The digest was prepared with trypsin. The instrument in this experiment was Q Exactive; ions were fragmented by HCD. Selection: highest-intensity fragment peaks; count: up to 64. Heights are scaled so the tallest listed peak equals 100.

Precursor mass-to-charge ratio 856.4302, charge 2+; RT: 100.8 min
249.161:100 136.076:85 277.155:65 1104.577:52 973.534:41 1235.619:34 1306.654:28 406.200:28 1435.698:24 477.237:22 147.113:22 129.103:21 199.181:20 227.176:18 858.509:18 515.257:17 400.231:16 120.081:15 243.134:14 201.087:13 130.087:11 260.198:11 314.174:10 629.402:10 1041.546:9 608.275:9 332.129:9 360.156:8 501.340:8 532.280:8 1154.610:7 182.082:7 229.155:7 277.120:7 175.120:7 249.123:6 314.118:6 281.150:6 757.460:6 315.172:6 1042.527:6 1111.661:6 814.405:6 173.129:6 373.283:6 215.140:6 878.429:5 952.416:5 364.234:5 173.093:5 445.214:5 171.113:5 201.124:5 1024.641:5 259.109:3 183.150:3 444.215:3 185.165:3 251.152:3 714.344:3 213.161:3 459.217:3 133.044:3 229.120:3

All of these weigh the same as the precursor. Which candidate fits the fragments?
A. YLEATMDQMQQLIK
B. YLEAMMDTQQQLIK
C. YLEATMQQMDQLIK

B, i.e. YLEAMMDTQQQLIK. Matching b and y ions: 12 for A, 16 for B and 10 for C.

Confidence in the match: 99%
Fragment assignments:
147.113,y1 +K
260.198,y2 +I
373.283,y3 +L
501.340,y4 +Q
629.402,y5 +Q
757.460,y6 +Q
858.509,y7 +T
973.534,y8 +D
1104.577,y9 +M
1235.619,y10 +M
1306.654,y11 +A
1435.698,y12 +E
277.155,b2 +YL
406.200,b3 +E
477.237,b4 +A
608.275,b5 +M
129.103,y1-H2O
130.087,y1-NH3
249.161,a2
173.093,int EA-CO
199.181,int LI-CO
201.087,int EA
215.140,int LE-CO
227.176,int LI
243.134,int LE
314.118,int EAM-H2O
314.174,int LEA
332.129,int EAM
445.214,int LEAM
136.076,immonium Y